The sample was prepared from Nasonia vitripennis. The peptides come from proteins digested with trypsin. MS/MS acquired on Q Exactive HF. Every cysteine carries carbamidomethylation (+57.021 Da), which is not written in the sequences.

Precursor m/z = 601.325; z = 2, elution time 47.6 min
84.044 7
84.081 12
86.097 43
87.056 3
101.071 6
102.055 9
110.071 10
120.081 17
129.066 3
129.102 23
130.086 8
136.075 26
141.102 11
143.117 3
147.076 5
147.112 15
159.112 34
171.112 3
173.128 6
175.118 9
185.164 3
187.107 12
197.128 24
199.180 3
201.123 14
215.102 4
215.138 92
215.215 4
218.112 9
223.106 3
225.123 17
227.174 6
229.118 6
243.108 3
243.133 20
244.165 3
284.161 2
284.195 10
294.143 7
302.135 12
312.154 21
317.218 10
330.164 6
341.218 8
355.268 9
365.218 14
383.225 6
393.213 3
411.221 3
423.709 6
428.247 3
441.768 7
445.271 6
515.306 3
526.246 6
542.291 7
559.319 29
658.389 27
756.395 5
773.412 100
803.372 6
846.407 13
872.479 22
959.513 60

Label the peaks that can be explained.
  147.112 y1 +K
  317.218 y3 +GL
  445.271 y4 +Q
  559.319 y5 +N
  658.389 y6 +V
  773.412 y7 +D
  872.479 y8 +V
  959.513 y9 +S
  243.133 b2 +EL
  330.164 b3 +S
  129.102 y1-H2O
  130.086 y1-NH3
  428.247 y4-NH3
  542.291 y5-NH3
  225.123 b2-H2O
  312.154 b3-H2O
  411.221 b4-H2O
  526.246 b5-H2O
  102.055 a1
  215.138 a2
  143.117 internal-GL-CO
  159.112 internal-SV-CO
  171.112 internal-GL
  173.128 internal-LS-CO
  187.107 internal-SV
  201.123 internal-LS
  215.102 internal-VD
  243.108 internal-NQ
  302.135 internal-SVD
  84.044 immonium E-H2O
  84.081 immonium K-NH3
  86.097 immonium L/I
  87.056 immonium N
  101.071 immonium Q

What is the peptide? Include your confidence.
ELSVDVNQGLK
How sure: 0.99

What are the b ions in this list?
b2 and b3.